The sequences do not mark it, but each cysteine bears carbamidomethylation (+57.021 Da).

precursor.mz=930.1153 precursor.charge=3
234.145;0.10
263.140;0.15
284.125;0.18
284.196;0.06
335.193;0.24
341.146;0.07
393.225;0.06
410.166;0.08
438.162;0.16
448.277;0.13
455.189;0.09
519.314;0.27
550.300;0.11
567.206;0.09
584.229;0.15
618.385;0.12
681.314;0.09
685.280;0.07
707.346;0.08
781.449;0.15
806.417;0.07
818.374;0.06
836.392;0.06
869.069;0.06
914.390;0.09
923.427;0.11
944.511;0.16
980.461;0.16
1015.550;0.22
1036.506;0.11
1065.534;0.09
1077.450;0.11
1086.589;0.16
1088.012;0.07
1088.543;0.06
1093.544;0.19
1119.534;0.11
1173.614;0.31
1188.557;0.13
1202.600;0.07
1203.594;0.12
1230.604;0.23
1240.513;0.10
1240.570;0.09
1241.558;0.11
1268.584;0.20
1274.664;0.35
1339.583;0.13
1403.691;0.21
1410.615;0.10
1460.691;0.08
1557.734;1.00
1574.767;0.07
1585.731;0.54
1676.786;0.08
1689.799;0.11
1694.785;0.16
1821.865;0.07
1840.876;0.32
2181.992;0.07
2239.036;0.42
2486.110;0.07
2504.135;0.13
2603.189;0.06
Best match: not identified
Observed mass: 2787.324 Da

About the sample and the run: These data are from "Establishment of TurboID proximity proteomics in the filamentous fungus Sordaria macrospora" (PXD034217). The sample derives from Sordaria macrospora. Sample details: material: mycelium; medium: Sordaria Westergaard's medium with 50 nM biotin and 40 mg/L arginine; time: 4 days growth; treatment: biotin boost 10 µM, 30 min; extract: biotin affinity purification (Strep-Tactin). Digestion was done with trypsin. Mass spectrometer used: Q Exactive HF. Charge deconvolution was applied to those fragments whose charge was readable.